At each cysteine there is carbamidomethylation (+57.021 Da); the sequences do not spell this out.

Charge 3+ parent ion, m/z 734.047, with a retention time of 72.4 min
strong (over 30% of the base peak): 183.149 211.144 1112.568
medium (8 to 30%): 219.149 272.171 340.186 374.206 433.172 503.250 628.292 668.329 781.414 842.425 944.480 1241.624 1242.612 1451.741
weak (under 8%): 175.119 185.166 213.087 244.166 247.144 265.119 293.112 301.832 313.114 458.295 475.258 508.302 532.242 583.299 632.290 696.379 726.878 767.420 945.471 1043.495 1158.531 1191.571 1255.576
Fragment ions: 175.119 (y1); 183.149 (int(PI-CO)); 211.144 (int(PI)); 219.149 (a2); 247.144 (b2); 265.119 (int(YE-CO)); 272.171 (y2); 293.112 (int(YE)); 340.186 (int(EPL)); 374.206 (int(PIY)); 503.250 (int(PIYE)); 508.302 (y4); 668.329 (y5); 781.414 (y6); 944.480 (y7); 1112.568 (y9); 1241.624 (y10); 1451.741 (y12)
Putative peptide: FVPIYEPLEPAYICHVPR
Certainty: 99%
Lower-ranked matches: none
Modifications: only the fixed ones
Formula: C105H154N24O26S
Calculated monoisotopic mass: 2199.1187 Da
Matched intensity: 71%
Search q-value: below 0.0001
Organism: Sordaria macrospora

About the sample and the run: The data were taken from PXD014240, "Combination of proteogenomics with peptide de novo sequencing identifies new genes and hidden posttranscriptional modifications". Sample species: Sordaria macrospora. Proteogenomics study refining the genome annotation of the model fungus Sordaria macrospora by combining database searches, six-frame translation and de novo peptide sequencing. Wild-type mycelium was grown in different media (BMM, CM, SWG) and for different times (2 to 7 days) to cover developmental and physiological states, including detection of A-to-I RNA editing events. The sample: strain: R19027 (wild type); genotype: wild type; genome: PRJNA391581; material: mycelium; time: 7 days; medium: BMM liquid medium; method: trypsin digestion, pH 8. The sample was digested using trypsin.